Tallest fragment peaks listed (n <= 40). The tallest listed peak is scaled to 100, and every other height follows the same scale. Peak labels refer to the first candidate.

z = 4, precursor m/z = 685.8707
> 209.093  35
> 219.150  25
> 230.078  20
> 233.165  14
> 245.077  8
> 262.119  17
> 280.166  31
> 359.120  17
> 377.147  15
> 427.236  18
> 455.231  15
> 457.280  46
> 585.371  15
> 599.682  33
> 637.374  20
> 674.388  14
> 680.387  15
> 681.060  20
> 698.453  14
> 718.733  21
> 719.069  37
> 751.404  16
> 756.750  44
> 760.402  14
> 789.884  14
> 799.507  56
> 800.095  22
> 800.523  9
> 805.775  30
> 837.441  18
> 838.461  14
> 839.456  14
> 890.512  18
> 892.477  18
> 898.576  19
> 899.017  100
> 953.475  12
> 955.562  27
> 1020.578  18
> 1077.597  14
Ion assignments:
457.280  y4
585.371  y5
698.453  y6
799.507  y7
898.576  y8
680.387  y12 2+
899.017  y16 2+
599.682  y16 3+
955.562  y17 2+
637.374  y17 3+
1077.597  y19 2+
718.733  y19 3+
756.750  y20 3+
805.775  y21 3+
890.512  y16-NH3 2+
209.093  b2-H2O
455.231  b4-H2O
230.078  internal ND
245.077  internal DE
262.119  internal FN
359.120  internal NDE
377.147  internal FND
719.069  y19 3+ M+1
ID: EPVFNDELPARILC(cam)GMVTIKPNVK (90%)
Mods: carbamidomethylation on C14
Calculated monoisotopic mass: 2739.4452 Da
Mass error: +3.1 ppm
Explained intensity: 69%
Cleavages seen: 11 of 23
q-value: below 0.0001
From protein: Flavin-containing monooxygenase 3 (Fmo3, P97501)
Measured neutral mass: 2739.454 Da
Residues the ladder does not order: E1-V3, D6-E7, P9-I12, L13-M16, P21-K24

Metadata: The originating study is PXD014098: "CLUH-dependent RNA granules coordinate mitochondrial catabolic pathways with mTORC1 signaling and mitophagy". Organism: Mus musculus. Conditions of this sample: material: primary hepatocytes; genotype: liver-specific Cluh knockout. Enzyme used for proteolysis: trypsin. Which instrument and fragmentation? Q Exactive and HCD.